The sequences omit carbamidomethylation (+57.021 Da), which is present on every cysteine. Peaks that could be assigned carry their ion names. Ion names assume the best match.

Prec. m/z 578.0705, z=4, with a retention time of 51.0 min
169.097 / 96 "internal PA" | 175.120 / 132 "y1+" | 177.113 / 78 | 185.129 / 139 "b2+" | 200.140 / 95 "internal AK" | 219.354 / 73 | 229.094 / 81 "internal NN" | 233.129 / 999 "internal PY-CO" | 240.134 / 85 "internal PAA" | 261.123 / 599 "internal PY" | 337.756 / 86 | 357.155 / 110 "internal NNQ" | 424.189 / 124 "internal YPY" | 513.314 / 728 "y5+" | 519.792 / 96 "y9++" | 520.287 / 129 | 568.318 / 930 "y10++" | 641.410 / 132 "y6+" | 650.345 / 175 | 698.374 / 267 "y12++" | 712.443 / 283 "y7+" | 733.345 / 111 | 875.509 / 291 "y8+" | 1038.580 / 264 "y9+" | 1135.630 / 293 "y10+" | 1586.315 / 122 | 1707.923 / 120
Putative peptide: ALINNQFLPYPYYAKPAAVR, probability 90%
Monoisotopic mass: 2308.2368 Da | Bonds covered: 9 of 19 | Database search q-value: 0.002 | Measured neutral mass: 2308.253 Da | Cleavage: one end was not made by the enzyme | Order not shown by the fragments: A1-L2, I3-L8, P9-Y10, P16-V19

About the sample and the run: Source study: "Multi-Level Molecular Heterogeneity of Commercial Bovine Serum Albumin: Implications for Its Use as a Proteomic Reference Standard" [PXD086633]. Species: Bos taurus. Sample details: material: commercial serum albumin preparation; commercial source: Amersham/GE Healthcare; extract: reduced, carbamidomethylated, trypsin digest. Proteolysis was carried out with trypsin. MS2 spectra: HCD, acquired on Q Exactive.